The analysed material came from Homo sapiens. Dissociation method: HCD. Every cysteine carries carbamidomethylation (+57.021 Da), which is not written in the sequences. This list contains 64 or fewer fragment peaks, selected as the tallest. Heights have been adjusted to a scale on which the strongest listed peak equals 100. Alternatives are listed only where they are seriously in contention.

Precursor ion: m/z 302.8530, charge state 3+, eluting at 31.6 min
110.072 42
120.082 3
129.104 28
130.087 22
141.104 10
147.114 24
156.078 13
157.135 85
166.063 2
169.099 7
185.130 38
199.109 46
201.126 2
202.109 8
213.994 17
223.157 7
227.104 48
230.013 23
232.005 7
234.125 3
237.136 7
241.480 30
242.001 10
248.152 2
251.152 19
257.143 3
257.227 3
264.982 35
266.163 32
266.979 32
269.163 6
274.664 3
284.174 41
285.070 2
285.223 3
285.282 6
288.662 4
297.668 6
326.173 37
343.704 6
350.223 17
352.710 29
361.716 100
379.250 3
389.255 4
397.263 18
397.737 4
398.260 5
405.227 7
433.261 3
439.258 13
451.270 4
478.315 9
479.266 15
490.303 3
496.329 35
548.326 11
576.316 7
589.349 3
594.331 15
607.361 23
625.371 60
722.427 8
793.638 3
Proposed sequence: LAPEVLHK
Certainty: confident, 99%
Modified residues: none; Calculated monoisotopic mass: 905.5335 Da; Precursor mass error: +4.1 ppm; Matched intensity: 76%; Bonds covered: 6 of 7; From protein: Serine/threonine-protein kinase Sgk1 (SGK1, O00141); Position in protein: 264-271; Neutral mass: 905.537 Da
Peak assignments:
y1 147.114
y2 284.174
y3 397.263
y4 496.329
y5 625.371
y6 722.427
y6 2+ 361.716
y6 3+ 241.480
b2 185.130
y1-H2O 129.104
y1-NH3 130.087
y2-H2O 266.163
y3-H2O 379.250
y4-H2O 478.315
y5-H2O 607.361
y6-H2O 2+ 352.710
a2 157.135
AP-CO internal 141.104
AP internal 169.099
PE-CO internal 199.109
LH-CO internal 223.157
PE internal 227.104
LH internal 251.152
PEV internal 326.173
VLH internal 350.223
PEVL internal 439.258
EVLH internal 479.266
PEVLH internal 576.316
imm. H 110.072